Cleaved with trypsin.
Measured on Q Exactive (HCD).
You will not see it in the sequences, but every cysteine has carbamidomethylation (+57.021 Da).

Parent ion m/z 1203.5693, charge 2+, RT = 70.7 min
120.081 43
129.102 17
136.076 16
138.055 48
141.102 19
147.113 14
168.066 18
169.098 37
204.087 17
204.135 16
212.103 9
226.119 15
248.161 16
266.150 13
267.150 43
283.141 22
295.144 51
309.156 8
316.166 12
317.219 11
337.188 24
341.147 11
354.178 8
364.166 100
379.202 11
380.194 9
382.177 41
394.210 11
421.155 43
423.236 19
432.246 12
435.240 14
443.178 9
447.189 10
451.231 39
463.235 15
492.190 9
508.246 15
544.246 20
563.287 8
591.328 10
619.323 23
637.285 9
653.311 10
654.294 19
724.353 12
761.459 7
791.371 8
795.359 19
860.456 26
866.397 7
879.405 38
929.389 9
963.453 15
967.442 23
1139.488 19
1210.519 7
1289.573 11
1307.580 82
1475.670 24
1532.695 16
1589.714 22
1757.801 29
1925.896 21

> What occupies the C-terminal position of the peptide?
K, lysine.

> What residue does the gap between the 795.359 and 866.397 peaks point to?
Measured gap 71.038 versus residue mass 71.037: a match to alanine (A).

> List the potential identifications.
FFSVPAPAGGPAPAGDTASAEEMTK (confidence 99%)

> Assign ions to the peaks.
immonium F = 120.08 | y1-H2O = 129.10 | int. PA-CO = 141.10 | y1 = 147.11 | int. PA = 169.10 | int. GGP = 212.10 | int. PAG = 226.12 | y2 = 248.16 | int. PAP = 266.15 | a2 = 267.15 | int. PAGG = 283.14 | b2 = 295.14 | int. PAPA = 337.19 | int. PAGD = 341.15 | a3 = 354.18 | b3-H2O = 364.17 | y3 = 379.20 | int. PAGGP = 380.19 | b3 = 382.18 | int. PAPAG = 394.21 | int. PAPAGG = 451.23 | b4-H2O = 463.24 | y4 = 508.25 | y5 = 637.29 | y13²⁺ = 654.29 | y7 = 795.36 | y8 = 866.40 | y19²⁺ = 879.41 | y21²⁺ = 963.45 | y9 = 967.44 | y11 = 1139.49 | y12 = 1210.52 | y13-H2O = 1289.57 | y13 = 1307.58 | y15 = 1475.67 | y16 = 1532.70 | y17 = 1589.71 | y19 = 1757.80 | y21 = 1925.90

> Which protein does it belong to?
Peptidase, M16 family (TDE_1865, Q73LJ7), residues 263 to 287.